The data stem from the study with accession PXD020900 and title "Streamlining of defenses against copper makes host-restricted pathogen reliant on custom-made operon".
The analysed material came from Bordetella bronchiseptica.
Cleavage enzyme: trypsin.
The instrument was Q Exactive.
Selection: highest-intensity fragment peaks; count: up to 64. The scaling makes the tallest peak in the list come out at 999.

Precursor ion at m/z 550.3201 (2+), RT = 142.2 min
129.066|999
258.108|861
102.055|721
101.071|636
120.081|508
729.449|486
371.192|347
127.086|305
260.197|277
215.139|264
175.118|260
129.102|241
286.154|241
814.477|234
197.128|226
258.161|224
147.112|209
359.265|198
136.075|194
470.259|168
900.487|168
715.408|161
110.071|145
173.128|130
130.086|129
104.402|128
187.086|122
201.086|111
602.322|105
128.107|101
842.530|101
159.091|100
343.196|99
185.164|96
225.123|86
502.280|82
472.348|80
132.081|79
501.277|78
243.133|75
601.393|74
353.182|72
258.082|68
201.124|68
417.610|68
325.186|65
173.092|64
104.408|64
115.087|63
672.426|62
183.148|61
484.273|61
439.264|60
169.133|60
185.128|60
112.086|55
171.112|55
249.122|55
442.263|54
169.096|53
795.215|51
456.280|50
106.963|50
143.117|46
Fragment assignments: a2 (101.071); immonium E (102.055); b2 (129.066); y1-H2O (129.102); y1-NH3 (130.086); internal-IG-CO (143.117); y1 (147.112); internal-IG (171.112); internal-AE-CO (173.092); internal-AE (201.086); internal-EI-CO (215.139); internal-EI-H2O (225.123); internal-EI (243.133); b3 (258.108); y2 (260.197); a4 (343.196); b4-H2O (353.182); y3 (359.265); b4 (371.192); y4 (472.348); y5 (601.393); y6 (672.426); y7 (729.449); y8 (842.530)
Plausible peptides: {"GAEIGAEIVLK": "almost certain"}
Mods: none; Chemical formula: C49H86N12O16; Error: -2.6 ppm; Intensity explained: 56%; Backbone bonds with an ion: 9 of 10; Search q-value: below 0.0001; Measured neutral mass: 1098.626 Da; Residues the ladder does not order: G1-A2
Probably co-isolated: VWVLTPTGAR/2 at m/z 550.32, with y1 (175.118); b2 (286.154); y5 (501.277); y6 (602.322); y7 (715.408); y8 (814.477)